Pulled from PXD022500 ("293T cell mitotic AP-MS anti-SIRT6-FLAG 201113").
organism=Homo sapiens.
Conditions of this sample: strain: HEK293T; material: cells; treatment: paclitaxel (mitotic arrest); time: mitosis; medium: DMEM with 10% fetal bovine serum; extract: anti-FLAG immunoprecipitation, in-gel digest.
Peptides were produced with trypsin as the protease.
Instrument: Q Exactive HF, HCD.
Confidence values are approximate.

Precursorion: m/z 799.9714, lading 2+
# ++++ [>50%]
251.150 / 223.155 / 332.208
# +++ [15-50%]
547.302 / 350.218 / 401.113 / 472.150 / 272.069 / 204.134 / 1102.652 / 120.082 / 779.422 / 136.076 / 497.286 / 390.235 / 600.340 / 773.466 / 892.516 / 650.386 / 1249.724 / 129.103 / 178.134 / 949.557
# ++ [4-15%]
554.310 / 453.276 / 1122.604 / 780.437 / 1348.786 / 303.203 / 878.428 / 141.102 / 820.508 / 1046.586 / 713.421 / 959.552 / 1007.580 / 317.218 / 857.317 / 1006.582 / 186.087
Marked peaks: no assignments
Best candidate: unassigned
Precursor neutral mass: 1597.928 Da